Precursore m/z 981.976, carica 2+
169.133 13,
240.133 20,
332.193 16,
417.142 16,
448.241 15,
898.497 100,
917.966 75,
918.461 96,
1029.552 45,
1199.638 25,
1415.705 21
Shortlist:
1) LSM(ox)AESEGLMPQDLINAK (confidence 90%)
Modifications: oxidation on M3 | Formula: C82H139N21O30S2 | Calculated monoisotopic mass: 1961.9438 Da | Explained intensity: 47% | Backbone bonds with an ion: 5 of 17 | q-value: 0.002 | Organism: Pseudomonas aeruginosa | Residues whose order the peaks leave open: L1-E5, S6-E7, G8-L9, P11-I15, N16-K18
Ions assigned: 898.497 -> y8 | 1029.552 -> y9 | 1199.638 -> y11 | 1415.705 -> y13 | 332.193 -> y3

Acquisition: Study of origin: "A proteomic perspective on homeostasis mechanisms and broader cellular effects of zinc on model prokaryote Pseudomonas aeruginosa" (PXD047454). Sampled organism(s): Pseudomonas aeruginosa PAO1. Conditions of this sample: material: cells; medium: M9 minimal medium; time: 16 h (mid-log phase). Protein cleavage by trypsin. Spectra from Q Exactive.